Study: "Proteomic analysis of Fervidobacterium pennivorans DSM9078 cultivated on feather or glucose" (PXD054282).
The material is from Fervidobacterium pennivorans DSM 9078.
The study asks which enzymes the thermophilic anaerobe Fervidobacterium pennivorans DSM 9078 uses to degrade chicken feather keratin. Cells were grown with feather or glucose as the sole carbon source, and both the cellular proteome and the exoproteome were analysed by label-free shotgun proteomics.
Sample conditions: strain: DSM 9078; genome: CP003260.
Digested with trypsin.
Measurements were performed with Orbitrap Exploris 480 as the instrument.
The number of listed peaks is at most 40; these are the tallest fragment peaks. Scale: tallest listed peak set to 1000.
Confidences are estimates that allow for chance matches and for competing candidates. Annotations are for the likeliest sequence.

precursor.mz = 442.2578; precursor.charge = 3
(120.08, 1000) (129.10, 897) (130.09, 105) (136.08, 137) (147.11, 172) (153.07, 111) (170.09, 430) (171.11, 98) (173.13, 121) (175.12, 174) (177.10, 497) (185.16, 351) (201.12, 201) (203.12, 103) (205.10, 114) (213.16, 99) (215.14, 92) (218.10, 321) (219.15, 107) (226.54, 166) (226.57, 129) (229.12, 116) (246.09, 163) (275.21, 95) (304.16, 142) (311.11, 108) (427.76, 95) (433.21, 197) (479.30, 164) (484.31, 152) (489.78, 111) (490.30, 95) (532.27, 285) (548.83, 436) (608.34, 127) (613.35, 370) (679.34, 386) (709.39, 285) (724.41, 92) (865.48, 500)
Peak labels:
  175.12 y1+ +R
  427.76 y7++
  484.31 y8++ +I
  548.83 y9++ +E
  613.35 y10++ +E
  229.12 b2+ +VE
  724.41 y6-NH3+
  201.12 a2+
Proposed sequence: VEEIIAERLPR
Estimated probability: 0.99
Modified residues: none | Monoisotopic mass: 1323.7510 Da | From protein: ABC-type dipeptide/oligopeptide/nickel transport system, permease component (Ferpe_1461, H9UDD7) | Protein positions: 165-175 | Protein's organism: Fervidobacterium pennivorans | Observed mass: 1323.752 Da | Order not shown by the fragments: I5-P10
Likely interfering peptide: NMVIGVTEGFKK/3 at m/z 441.58, with y1+ 147.11, b2+ 246.09, y2+ 275.21, y4+ 479.30, y5+ 608.34, y6+ 709.39, y8+ 865.48